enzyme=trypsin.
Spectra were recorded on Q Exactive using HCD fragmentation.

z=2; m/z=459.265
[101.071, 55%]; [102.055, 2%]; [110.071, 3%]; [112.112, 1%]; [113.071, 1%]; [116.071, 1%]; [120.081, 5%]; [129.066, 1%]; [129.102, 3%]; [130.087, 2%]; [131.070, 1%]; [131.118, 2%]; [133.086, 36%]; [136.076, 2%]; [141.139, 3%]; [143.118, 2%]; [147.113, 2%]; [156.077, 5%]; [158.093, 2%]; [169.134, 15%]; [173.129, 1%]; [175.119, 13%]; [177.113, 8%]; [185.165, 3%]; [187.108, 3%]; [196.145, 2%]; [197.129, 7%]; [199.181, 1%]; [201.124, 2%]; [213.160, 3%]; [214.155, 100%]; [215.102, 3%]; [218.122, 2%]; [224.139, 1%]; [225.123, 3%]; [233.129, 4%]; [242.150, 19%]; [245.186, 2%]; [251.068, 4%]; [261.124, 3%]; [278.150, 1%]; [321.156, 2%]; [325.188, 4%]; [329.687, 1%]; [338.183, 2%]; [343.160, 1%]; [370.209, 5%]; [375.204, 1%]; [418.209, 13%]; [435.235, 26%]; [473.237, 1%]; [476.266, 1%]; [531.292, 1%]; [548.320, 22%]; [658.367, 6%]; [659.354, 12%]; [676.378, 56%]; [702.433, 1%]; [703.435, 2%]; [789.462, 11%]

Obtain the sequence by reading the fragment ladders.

The 2+ precursor at m/z 459.265 corresponds to a neutral mass of 916.515 Da.

We read the y series from the C-terminus, starting from water plus a proton (19.018):
y1 175.119: +156.101 = R
y2 338.183: +163.064 = Y
y3 435.235: +97.052 = P
y4 548.320: +113.085 = L/I
y5 676.378: +128.058 = Q
y6 789.462: +113.084 = L/I
From the last y ion to the intact peptide (MH+): 128.06 = A with the terminal +57.02

b series, N-terminal end first, starting from the mass of a proton (1.007):
b1 129.066: +128.059 = A with the terminal +57.02
b2 242.150: +113.084 = L/I
b3 370.209: +128.059 = Q

matched_peptide = (cam)-ALQLPYR; calculated_mass = 916.513 Da. Telling L from I takes more than these masses.

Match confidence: 85%
Annotation:
214.155 a2
676.378 y5
101.071 a1
435.235 y3
548.320 y4
242.150 b2
175.119 y1
418.209 y3-17
659.354 y5-17
789.462 y6
370.209 b3
233.129 int. PY-28
261.124 int. PY
321.156 y2-17
136.076 imm Y
158.093 y1-17
338.183 y2
531.292 y4-17
129.066 b1
224.139 b2-18